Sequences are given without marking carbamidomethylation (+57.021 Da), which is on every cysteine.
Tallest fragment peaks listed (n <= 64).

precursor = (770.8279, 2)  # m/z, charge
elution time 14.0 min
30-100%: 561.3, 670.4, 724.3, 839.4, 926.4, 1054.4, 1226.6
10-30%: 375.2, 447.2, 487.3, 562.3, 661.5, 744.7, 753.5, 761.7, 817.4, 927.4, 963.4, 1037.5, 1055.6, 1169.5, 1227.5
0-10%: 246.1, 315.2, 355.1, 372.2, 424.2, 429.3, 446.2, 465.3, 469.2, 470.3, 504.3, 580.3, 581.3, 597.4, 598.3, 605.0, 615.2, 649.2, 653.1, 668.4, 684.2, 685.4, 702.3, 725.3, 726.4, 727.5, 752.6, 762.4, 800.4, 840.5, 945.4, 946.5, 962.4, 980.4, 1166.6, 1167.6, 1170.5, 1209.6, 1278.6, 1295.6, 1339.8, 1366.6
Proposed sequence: SNLGDQSDYGEEAR (confidence 99%)
Mods: none; Calculated monoisotopic mass: 1539.6437 Da; Explained intensity: 82%; Backbone bonds with an ion: 13 of 13; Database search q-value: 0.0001; Protein match: SET domain-containing protein (Tb11.01.5160, Q382I1); Position in protein: 505-518; Species: Trypanosoma brucei; Neutral mass: 1539.641 Da
Ions assigned: 246.1 (y2); 315.2 (b3); 355.1 (b4-NH3); 372.2 (b4); 375.2 (y3); 469.2 (b5-H2O); 470.3 (b5-NH3); 487.3 (b5); 504.3 (y4); 561.3 (y5); 562.3 (y5 isotope); 597.4 (b6-H2O); 598.3 (b6-NH3); 615.2 (b6); 661.5 (y12-H2O++); 670.4 (y12++); 684.2 (b7-H2O); 685.4 (b7-NH3); 702.3 (b7); 724.3 (y6); 725.3 (y6 isotope); 727.5 (y13++); 761.7 (p-H2O++); 800.4 (b8-NH3); 817.4 (b8); 839.4 (y7); 840.5 (y7 isotope); 926.4 (y8); 927.4 (y8 isotope); 962.4 (b9-H2O); 963.4 (b9-NH3); 980.4 (b9); 1037.5 (b10); 1054.4 (y9); 1055.6 (y9 isotope); 1166.6 (b11); 1169.5 (y10); 1170.5 (y10 isotope); 1226.6 (y11); 1227.5 (y11 isotope); 1278.6 (b12-NH3); 1295.6 (b12); 1366.6 (b13)

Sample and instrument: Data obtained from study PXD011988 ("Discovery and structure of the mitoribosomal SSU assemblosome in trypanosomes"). Taxonomy: Trypanosoma brucei brucei TREU927. Conditions of this sample: strain: TREU927; material: affinity-purified mitoribosomal small subunit assembly intermediate. The peptides result from digestion with trypsin. MS/MS acquired on LTQ Orbitrap Elite. MS2 resolution: low (0.5 m/z tolerance).